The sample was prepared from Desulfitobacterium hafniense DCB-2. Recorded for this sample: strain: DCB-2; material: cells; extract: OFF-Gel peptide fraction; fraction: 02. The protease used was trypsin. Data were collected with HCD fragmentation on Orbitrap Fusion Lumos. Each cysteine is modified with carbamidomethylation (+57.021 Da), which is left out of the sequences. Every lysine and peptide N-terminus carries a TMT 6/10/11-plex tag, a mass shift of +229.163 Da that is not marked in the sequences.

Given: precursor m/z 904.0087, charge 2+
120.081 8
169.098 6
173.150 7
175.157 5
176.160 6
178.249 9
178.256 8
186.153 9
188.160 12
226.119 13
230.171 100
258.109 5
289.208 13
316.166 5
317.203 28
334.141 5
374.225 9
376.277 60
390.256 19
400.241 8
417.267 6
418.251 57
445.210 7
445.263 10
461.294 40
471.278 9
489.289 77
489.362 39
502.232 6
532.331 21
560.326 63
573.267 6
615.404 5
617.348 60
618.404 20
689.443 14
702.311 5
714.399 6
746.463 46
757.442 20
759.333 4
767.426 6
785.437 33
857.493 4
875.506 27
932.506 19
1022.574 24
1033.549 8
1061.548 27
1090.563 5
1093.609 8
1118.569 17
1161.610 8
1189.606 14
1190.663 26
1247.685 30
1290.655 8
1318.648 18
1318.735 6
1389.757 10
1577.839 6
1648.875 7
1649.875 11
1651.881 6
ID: STAAGPAFEGAEIK, probability 0.99
Elemental formula: C75[13C]8H133N17[15N]2O25 | Precursor mass error: +5.5 ppm | Taxon: Desulfitobacterium hafniense | Precursor neutral mass: 1806.003 Da | Peptide ends: one end was not made by the enzyme | Residues whose order the peaks leave open: none
Peak assignments: 120.081 F immonium, 169.098 int. PA, 226.119 int. AGP, 230.171 intact tag, 258.109 int. EGA, 289.208 a1, 316.166 int. PAF, 317.203 b1, 334.141 int. FEG, 376.277 y1, 390.256 a2, 400.241 b2-H2O, 418.251 b2, 445.210 int. PAFE, 461.294 a3, 471.278 b3-H2O, 489.289 b3, 489.362 y2, 502.232 int. PAFEG, 532.331 a4, 560.326 b4, 573.267 int. PAFEGA, 617.348 b5, 618.404 y3, 689.443 y4, 714.399 b6, 746.463 y5, 757.442 a7, 767.426 b7-H2O, 785.437 b7, 857.493 y6-H2O, 875.506 y6, 932.506 b8, 1022.574 y7, 1033.549 a9, 1061.548 b9, 1093.609 y8, 1118.569 b10, 1161.610 a11, 1189.606 b11, 1190.663 y9, 1247.685 y10, 1290.655 a12, 1318.648 b12, 1318.735 y11, 1389.757 y12